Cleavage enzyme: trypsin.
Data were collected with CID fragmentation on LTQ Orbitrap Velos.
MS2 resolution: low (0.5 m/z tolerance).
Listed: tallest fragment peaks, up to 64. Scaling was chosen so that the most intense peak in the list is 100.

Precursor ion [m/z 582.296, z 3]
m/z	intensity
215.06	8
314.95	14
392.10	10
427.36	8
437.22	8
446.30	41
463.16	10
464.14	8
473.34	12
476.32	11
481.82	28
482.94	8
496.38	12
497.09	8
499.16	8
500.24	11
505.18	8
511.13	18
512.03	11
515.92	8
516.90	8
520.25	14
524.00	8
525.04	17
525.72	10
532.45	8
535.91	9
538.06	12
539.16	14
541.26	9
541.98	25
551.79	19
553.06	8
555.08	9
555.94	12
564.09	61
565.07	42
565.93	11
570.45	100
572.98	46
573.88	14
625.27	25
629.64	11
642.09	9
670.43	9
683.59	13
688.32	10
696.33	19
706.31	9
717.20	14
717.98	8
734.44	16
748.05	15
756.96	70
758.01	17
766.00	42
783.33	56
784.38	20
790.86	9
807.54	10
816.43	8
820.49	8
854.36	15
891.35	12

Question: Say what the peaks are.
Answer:
- 756.96: y15-H2O^2+
- 783.33: y7
- 766.00: y15^2+
- 446.30: b9^2+
- 481.82: b10^2+
- 625.27: y5
- 784.38: y7 13C
- 696.33: y6
- 854.36: y8
- 520.25: y10^2+
- 891.35: b9
- 496.38: y4
- 688.32: b7-H2O
- 463.16: b4 or y9^2+
- 642.09: y13^2+
- 706.31: b7
- 816.43: y16^2+
- 820.49: b8
- 215.06: b2
- 437.22: b9-H2O^2+

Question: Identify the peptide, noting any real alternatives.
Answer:
- ITFTSGVNAASAEFTTK - 99%

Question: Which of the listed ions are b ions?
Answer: b2, b7, b8, b9 and b10.

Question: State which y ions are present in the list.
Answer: y4, y5, y6, y7, y8, y10, y13, y15 and y16.

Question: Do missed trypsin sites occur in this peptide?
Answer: No site was missed.